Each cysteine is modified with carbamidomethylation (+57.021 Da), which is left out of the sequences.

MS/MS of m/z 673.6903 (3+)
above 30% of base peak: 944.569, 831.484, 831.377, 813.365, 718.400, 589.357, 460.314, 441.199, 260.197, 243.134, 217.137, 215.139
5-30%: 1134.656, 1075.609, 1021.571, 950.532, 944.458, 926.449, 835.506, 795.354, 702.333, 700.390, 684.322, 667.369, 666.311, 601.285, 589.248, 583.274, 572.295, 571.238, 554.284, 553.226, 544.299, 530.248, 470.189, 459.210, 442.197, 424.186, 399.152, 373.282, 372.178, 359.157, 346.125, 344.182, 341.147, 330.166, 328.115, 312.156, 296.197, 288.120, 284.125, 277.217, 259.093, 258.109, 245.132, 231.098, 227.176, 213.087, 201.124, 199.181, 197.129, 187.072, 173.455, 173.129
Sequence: LETGEATEIMILEESILK [99%]
Elemental formula: C88H151N19O32S | Precursor mass error: -0.1 ppm | Bonds covered: 14 of 17 | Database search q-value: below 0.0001 | Species: Fusobacterium nucleatum | Measured neutral mass: 2018.049 Da | Order not shown by the fragments: L1-E2, G4-E5, L17-K18
Fragment annotation: [(260.20, "y2+"), (373.28, "y3+"), (460.31, "y4+"), (589.36, "y5+"), (718.40, "y6+"), (831.48, "y7+"), (944.57, "y8+"), (1075.61, "y9+"), (243.13, "b2+"), (344.18, "b3+"), (530.25, "b5+"), (601.29, "b6+"), (702.33, "b7+"), (831.38, "b8+"), (944.46, "b9+"), (700.39, "y6-H2O+"), (583.27, "b6-H2O+"), (684.32, "b7-H2O+"), (813.37, "b8-H2O+"), (926.45, "b9-H2O+"), (215.14, "a2+"), (173.13, "internal-SI-CO"), (187.07, "internal-GE"), (199.18, "internal-IL-CO"), (201.12, "internal-SI"), (213.09, "internal-ET-H2O"), (217.14, "internal-IM-CO"), (227.18, "internal-IL"), (231.10, "internal-ET"), (245.13, "internal-IM"), (258.11, "internal-GEA"), (259.09, "internal-EE"), (288.12, "internal-ETG"), (312.16, "internal-ESI-H2O"), (328.12, "internal-EES-H2O"), (330.17, "internal-ESI"), (346.13, "internal-EES"), (359.16, "internal-TGEA"), (372.18, "internal-LEE"), (459.21, "internal-LEES")]

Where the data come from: Organism(s): Fusobacterium nucleatum subsp. nucleatum ATCC 23726. Sample conditions: strain: ATCC 23726; material: cells; genome: NZ_CP028109.1. Proteins were digested with trypsin. Run on Orbitrap Fusion, fragmented with HCD.